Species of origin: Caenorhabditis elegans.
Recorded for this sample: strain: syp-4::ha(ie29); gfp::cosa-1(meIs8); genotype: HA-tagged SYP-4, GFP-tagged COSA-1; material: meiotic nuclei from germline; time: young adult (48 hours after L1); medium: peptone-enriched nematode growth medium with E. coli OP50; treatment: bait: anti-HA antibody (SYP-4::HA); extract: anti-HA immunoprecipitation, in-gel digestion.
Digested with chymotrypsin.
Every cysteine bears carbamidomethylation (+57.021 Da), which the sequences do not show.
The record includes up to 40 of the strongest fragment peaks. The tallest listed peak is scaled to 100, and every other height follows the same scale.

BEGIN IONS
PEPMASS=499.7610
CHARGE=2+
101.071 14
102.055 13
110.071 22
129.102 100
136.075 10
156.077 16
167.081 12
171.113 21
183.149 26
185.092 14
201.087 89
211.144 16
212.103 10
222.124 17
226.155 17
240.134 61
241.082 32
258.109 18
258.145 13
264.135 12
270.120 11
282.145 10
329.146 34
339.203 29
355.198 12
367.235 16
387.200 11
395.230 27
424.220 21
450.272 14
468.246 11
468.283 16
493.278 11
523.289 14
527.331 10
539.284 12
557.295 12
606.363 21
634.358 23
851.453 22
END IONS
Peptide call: EKPSPIQEA
Estimated confidence: secure
PTMs: none
Source protein: ATP-dependent RNA helicase cgh-1 (cgh-1, Q95YF3)
Organism: Caenorhabditis elegans
Measured neutral mass: 997.507 Da
Fragment assignments: {"101.071": "immonium Q", "102.055": "a1", "201.087": "y2-H2O", "240.134": "b2-H2O", "258.145": "b2", "264.135": "internal PSP-H2O", "282.145": "internal PSP", "329.146": "y3-H2O", "339.203": "internal PIQ", "355.198": "b3", "395.230": "internal PSPI", "424.220": "b4-H2O", "468.246": "internal PIQE", "523.289": "internal PSPIQ", "539.284": "b5", "557.295": "y5", "634.358": "b6-H2O", "851.453": "y8-H2O"}